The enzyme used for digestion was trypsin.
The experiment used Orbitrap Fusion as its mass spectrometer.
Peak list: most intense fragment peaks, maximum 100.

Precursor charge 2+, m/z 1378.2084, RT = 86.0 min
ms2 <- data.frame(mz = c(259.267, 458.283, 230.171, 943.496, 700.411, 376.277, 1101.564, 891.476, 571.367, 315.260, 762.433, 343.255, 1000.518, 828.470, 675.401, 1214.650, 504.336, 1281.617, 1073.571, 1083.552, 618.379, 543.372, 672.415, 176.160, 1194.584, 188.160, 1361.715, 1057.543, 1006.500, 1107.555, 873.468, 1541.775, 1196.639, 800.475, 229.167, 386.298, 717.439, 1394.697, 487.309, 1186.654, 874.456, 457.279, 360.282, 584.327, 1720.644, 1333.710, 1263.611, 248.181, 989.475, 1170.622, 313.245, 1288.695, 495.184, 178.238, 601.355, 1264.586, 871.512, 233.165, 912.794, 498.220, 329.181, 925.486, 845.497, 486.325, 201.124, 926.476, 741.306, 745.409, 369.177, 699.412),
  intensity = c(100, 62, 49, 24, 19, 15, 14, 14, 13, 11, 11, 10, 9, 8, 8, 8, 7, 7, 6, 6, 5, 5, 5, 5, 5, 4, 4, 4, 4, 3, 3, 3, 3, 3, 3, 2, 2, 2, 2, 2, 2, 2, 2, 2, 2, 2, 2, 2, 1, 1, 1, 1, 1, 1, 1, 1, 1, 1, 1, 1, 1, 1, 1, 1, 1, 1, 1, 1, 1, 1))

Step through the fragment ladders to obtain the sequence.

The precursor, m/z 1378.2084 with charge state 2+, has neutral mass 2754.402 Da.

y series, read from the C-terminus, beginning at water plus a proton (19.018):
y1 376.277: +357.259 = K(+229.16)
y2 504.336: +128.059 = Q
y3 618.379: +114.043 = N
y4 675.401: +57.022 = G
y5 762.433: +87.032 = S
y6 891.476: +129.043 = E
y7 1006.500: +115.024 = D
y8 1107.555: +101.055 = T
y9 1194.584: +87.029 = S
y10 1281.617: +87.033 = S
y11 1394.697: +113.080 = L/I
y12 1541.775: +147.078 = F
Last y ion to whole peptide (MH+): 1213.63 = a gap of unknown composition

The b series is read from the N-terminus and starts from a proton (1.007):
b1 343.255: +342.248 = L/I with the terminal +229.16
b2 458.283: +115.028 = D
b3 571.367: +113.084 = L/I
b4 700.411: +129.044 = E
b5 828.470: +128.059 = Q
b6 943.496: +115.026 = D
b7 1000.518: +57.022 = G
b8 1101.564: +101.046 = T
b9 1214.650: +113.086 = L/I
b10 1361.715: +147.065 = F

Sequence matched: [TMT6plex]-IDIEQDGTIFISSTDESGNQK[TMT6plex] (theoretical mass 2754.397 Da). The ladders do not distinguish L from I.

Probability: 99%
Assigned peaks: 376.277: y1; 504.336: y2; 618.379: y3; 675.401: y4; 762.433: y5; 891.476: y6; 1006.500: y7; 1107.555: y8; 1194.584: y9; 1281.617: y10; 1394.697: y11; 1541.775: y12; 343.255: b1; 458.283: b2; 571.367: b3; 700.411: b4; 828.470: b5; 943.496: b6; 1000.518: b7; 1101.564: b8; 1214.650: b9; 1361.715: b10; 486.325: y2-H2O; 487.309: y2-NH3; 601.355: y3-NH3; 745.409: y5-NH3; 873.468: y6-H2O; 874.456: y6-NH3; 989.475: y7-NH3; 1263.611: y10-H2O; 1264.586: y10-NH3; 925.486: b6-H2O; 926.476: b6-NH3; 1083.552: b8-H2O; 1196.639: b9-H2O; 315.260: a1; 543.372: a3; 672.415: a4; 800.475: a5; 1073.571: a8; 1186.654: a9; 201.124: int(IS); 230.171: whole tag